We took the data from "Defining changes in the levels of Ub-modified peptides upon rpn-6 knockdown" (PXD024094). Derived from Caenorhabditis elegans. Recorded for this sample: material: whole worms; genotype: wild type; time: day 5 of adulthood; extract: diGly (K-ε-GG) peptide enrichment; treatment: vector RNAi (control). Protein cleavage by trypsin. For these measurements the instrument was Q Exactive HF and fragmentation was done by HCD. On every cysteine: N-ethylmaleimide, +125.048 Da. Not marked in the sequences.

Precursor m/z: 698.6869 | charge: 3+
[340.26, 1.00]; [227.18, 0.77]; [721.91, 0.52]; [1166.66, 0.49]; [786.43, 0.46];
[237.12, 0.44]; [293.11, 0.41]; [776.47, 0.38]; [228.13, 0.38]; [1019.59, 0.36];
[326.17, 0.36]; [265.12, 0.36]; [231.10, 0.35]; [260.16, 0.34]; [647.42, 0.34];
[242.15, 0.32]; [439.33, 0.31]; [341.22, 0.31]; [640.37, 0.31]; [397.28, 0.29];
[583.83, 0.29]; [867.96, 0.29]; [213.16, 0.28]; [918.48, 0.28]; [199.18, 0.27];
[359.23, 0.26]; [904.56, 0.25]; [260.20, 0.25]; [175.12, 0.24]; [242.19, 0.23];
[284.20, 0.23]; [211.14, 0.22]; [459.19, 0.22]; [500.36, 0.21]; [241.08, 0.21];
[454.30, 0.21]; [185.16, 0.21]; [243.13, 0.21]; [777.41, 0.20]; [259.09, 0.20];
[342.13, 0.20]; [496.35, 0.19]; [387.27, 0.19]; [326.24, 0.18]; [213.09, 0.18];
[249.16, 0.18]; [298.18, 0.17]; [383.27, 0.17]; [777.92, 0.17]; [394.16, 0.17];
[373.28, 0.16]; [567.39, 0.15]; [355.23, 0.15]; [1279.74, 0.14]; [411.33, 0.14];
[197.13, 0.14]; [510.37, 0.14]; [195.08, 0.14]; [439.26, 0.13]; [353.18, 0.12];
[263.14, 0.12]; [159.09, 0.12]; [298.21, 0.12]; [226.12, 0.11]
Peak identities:
y1: 175.12
y3: 387.27
y4: 500.36
y5: 647.42
y6: 776.47
y7: 904.56
y8: 1019.59
y9: 1166.66
y9^2+: 583.83
y10: 1279.74
y10^2+: 640.37
y11^2+: 721.91
y12^2+: 786.43
y13^2+: 867.96
y14^2+: 918.48
b2: 259.09
b2-H2O: 241.08
b3-H2O: 342.13
a2: 231.10
LLV internal: 326.24
ETY internal: 394.16
ID: EETYEYLFDKEFLLVR
Confidence in the match: 99%
PTMs: none
Formula: C99H144N20O30
Calculated monoisotopic mass: 2093.0357 Da
Precursor error: +1.5 ppm
Matched intensity: 36%
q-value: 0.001
Protein: Fatty acid-binding protein homolog 1 (lbp-1, Q20223)
Organism: Caenorhabditis elegans
Measured neutral mass: 2093.039 Da